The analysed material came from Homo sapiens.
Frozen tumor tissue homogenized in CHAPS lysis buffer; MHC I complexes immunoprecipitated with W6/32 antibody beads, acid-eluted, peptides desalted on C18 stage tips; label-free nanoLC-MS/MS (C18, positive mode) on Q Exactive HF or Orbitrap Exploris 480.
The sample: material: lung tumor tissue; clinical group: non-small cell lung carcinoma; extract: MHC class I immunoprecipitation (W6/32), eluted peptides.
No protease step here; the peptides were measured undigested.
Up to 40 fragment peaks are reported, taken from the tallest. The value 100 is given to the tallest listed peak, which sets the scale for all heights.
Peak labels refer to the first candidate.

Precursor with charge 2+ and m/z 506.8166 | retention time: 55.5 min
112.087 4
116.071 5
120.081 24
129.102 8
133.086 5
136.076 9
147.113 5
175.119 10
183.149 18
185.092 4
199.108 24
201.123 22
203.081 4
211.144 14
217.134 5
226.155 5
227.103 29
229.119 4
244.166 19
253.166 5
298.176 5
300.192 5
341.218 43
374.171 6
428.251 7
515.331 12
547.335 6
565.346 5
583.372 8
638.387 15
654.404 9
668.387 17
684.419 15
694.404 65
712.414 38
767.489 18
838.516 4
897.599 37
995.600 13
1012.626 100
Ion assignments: 175.12 is y1 +R; 515.33 is y5; 897.60 is y8 +ILR; 229.12 is b2 +DI; 838.52 is b8; 654.40 is y6-NH3; 767.49 is y7-NH3; 201.12 is a2; 1012.63 is parent; 112.09 is R-NH3 immonium
Rank 1: DILRLVAGR (confidence 99%)
Mods: none | Protein: Pre-mRNA-processing factor 6 (PRPF6, O94906) | Position in protein: 928-936 | Species: Homo sapiens | Measured neutral mass: 1011.619 Da
Further peaks fit a co-eluting peptide: PEFPLSPPK (2+), giving 147.11 is y1; 227.10 is b2; 244.17 is y2; 341.22 is y3; 374.17 is b3; 428.25 is y4; 638.39 is y6